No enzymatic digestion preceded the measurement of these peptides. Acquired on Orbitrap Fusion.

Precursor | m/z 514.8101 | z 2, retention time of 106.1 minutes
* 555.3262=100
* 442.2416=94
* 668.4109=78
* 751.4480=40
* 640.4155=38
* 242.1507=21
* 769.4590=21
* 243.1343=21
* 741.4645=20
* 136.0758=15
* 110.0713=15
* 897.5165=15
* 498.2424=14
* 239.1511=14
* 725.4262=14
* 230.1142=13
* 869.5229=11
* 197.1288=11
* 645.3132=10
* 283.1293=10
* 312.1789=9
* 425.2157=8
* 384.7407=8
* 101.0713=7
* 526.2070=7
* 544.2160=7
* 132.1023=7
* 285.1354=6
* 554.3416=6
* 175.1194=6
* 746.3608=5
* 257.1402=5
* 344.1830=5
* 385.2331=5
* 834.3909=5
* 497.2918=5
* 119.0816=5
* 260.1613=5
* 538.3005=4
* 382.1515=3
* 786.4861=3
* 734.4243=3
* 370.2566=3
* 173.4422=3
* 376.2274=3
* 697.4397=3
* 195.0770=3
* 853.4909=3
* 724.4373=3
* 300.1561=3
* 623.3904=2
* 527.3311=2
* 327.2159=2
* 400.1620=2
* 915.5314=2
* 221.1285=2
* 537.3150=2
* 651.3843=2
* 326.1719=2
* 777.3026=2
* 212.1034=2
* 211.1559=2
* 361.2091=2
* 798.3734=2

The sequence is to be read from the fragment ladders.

The precursor is at m/z 514.8101, its charge is 2+, and its neutral mass is 1027.606 Da.

y ladder, read from the C-terminal end, beginning with water plus a proton (19.018):
y1 132.1023: +113.0845 = L/I
y2 260.1613: +128.0590 = Q
y3 361.2091: +101.0478 = T
Last y ion to whole peptide (MH+): 667.40 = a gap, not read here

b series, N-terminal end first, starting from the mass of a proton (1.007):
b? 327.2159: +326.2086 = a gap, not read here
b? 442.2416: +115.0257 = D
b? 555.3262: +113.0846 = L/I
b? 668.4109: +113.0847 = L/I
b? 769.4590: +101.0481 = T
b? 897.5165: +128.0575 = Q
How far from the last b ion to MH+ minus water? 113.09 = L/I

Result: <326.2086>DLLTQL, incomplete where a mass is shown. Any L could be I.

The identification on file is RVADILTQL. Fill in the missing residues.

326.2086 Da is RVA, whose residues add up to 326.207.
Its calculated mass is 1027.603 Da, and the precursor gives 1027.606.

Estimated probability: 99%
Peak labels: 101.0713 Q immonium; 132.1023 y1; 212.1034 int. TQ-18; 230.1142 int. TQ; 239.1511 b2-17; 242.1507 y2-18; 243.1343 y2-17; 260.1613 y2; 300.1561 int. ADI; 327.2159 b3; 344.1830 y3-17; 361.2091 y3; 376.2274 b7-18^2; 385.2331 b7^2; 425.2157 b4-17; 442.2416 b4; 527.3311 a5; 537.3150 b5-18; 538.3005 b5-17; 555.3262 b5; 640.4155 a6; 651.3843 b6-17; 668.4109 b6; 741.4645 a7; 751.4480 b7-18; 769.4590 b7; 869.5229 a8; 897.5165 b8